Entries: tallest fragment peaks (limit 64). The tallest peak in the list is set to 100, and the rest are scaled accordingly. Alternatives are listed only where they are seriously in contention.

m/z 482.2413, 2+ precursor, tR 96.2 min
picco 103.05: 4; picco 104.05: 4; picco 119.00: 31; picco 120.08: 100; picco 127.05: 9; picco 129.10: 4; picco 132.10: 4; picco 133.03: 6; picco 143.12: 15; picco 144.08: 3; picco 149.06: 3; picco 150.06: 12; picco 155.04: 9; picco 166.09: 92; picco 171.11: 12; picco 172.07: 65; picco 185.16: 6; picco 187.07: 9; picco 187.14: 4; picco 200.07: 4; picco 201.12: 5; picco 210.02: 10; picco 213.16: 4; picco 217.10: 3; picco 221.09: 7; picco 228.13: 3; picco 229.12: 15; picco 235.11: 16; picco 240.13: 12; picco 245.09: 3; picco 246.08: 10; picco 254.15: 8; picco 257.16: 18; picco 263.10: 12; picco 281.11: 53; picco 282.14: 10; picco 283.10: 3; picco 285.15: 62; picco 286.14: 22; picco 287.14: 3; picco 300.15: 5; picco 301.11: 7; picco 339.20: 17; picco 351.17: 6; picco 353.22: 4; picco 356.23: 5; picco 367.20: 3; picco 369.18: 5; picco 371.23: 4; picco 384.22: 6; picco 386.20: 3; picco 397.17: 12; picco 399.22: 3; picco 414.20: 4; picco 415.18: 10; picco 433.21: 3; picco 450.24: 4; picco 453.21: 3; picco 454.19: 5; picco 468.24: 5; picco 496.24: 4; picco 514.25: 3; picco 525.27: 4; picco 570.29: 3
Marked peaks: y1 166.09, y2 281.11, b2 172.07, b3 285.15, b4 384.22, b6 570.29, y2-H2O 263.10, y4-H2O 433.21, b2-NH3 155.04, b4-NH3 367.20, b5-NH3 496.24, a2 144.08, a3 257.16, a4 356.23, int GL-CO 143.12, int GL 171.11, int LV-CO 185.16, int EG 187.07, int VE-CO 201.12, int LV 213.16, int NL 228.13, int VE 229.12, int EGL-H2O 282.14, int EGL 300.15, int LVEG 399.22, int EGLD 415.18, imm F 120.08
Peptide call: GNLVEGLDF
P(correct): 0.99
Alternative assignments: n/a
Modifications: none; Error: -3.0 ppm; Explained intensity: 66%; Backbone bonds with an ion: 6 of 8; Protein: Calcium/calmodulin-dependent protein kinase type II subunit alpha (CAMK2A, Q9UQM7); Location: 386-394; Protein's organism: Homo sapiens; Precursor neutral mass: 962.468 Da

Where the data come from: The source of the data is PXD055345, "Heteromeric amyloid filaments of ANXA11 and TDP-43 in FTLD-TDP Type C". Source organism: Homo sapiens. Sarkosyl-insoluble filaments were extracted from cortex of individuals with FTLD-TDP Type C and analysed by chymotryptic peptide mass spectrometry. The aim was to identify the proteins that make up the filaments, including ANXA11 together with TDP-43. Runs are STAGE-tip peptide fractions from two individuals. The sample: material: prefrontal cortex, sarkosyl-insoluble filament extract; clinical group: FTLD-TDP type C; extract: sarkosyl-insoluble, chymotrypsin digest; fraction: 2. Protein digestion was performed with chymotrypsin. Tandem mass spectra were obtained on Q Exactive Plus by means of HCD fragmentation.